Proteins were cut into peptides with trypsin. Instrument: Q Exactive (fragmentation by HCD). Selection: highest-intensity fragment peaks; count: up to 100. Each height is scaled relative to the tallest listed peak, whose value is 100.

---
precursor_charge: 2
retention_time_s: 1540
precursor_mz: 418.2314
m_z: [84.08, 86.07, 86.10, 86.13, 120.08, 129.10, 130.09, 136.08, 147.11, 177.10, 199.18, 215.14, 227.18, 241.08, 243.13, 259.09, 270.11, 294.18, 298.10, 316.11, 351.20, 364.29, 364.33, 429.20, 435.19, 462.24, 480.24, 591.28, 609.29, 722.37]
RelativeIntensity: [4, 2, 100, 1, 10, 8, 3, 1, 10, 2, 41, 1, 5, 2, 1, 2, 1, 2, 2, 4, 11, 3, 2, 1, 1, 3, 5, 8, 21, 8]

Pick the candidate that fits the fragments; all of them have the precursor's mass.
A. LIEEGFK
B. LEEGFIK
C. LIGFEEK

A, namely LIEEGFK.

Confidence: 99%
Fragment matches: 84.08 is imm K-NH3, 86.10 is imm L/I, 120.08 is imm F, 129.10 is y1-H2O, 130.09 is y1-NH3, 147.11 is y1, 199.18 is a2, 215.14 is int. IE-CO, 227.18 is b2, 241.08 is int. EE-H2O, 243.13 is int. IE, 259.09 is int. EE, 294.18 is y2, 298.10 is int. EEG-H2O, 316.11 is int. EEG, 351.20 is y3, 429.20 is int. IEEG, 462.24 is y4-H2O, 480.24 is y4, 591.28 is y5-H2O, 609.29 is y5, 722.37 is y6